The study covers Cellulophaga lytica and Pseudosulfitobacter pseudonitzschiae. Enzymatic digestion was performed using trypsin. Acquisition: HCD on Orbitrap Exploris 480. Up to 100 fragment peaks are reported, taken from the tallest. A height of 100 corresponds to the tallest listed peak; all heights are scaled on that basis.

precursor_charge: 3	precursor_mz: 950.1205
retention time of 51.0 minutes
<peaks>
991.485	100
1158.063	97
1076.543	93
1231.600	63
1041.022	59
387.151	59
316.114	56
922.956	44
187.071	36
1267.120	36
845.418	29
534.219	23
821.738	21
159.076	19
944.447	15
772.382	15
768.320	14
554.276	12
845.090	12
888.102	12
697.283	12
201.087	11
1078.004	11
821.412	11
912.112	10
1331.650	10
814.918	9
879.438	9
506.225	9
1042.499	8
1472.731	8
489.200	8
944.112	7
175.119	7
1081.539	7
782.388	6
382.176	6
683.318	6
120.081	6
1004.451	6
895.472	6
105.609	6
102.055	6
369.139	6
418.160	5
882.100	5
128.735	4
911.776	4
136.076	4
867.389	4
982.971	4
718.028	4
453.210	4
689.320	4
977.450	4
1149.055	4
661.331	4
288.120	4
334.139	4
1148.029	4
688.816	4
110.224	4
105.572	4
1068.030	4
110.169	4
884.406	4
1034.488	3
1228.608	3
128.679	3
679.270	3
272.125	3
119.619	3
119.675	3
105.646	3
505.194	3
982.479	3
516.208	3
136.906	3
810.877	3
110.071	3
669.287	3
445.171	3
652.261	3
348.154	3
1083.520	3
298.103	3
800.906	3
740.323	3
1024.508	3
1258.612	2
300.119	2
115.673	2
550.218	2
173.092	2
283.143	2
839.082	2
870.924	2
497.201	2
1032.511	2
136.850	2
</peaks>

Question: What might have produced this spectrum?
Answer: DAEAFYAVHSERPFFGELVEFMTR
Match confidence: 99%
Next best: n/a

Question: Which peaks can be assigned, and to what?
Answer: imm. E (102.055), imm. H (110.071), imm. F (120.081), imm. Y (136.076), a2 (159.076), internal AE-CO (173.092), y1 (175.119), b2 (187.071), internal AE (201.087), internal AEA (272.125), a3 (288.120), b3-H2O (298.103), b3 (316.114), internal FGE (334.139), internal EAF (348.154), b4-H2O (369.139), internal AFY (382.176), b4 (387.151), internal VHSE (453.210), a5 (506.225), b5-H2O (516.208), b5 (534.219), y4 (554.276), a6 (669.287), b6-H2O (679.270), y5 (683.318), b12++ (688.816), b12++ isotope (689.320), b6 (697.283), a7 (740.323), b7 (768.320), y6 (782.388), b14++ (810.877), y13++ (814.918), b8 (867.389), y14-NH3++ (870.924), y14++ (879.438), b15++ (884.406), y22+++ (888.102), y7 (895.472), y23+++ (911.776), y23+++ isotope (912.112), y15++ (922.956), p-H2O+++ (944.112), p-NH3+++ (944.447), b17++ (977.450), y16-H2O++ (982.479), y16-NH3++ (982.971), y16++ (991.485), b9 (1004.451), y8 (1024.508), y17-NH3++ (1032.511), y17++ (1041.022), y18-NH3++ (1068.030), y18++ (1076.543), y9 (1081.539), b19++ (1083.520), y19-H2O++ (1149.055), y19++ (1158.063), y10 (1228.608), y20++ (1231.600), y21-NH3++ (1258.612), y21++ (1267.120), y22++ (1331.650), y12 (1472.731)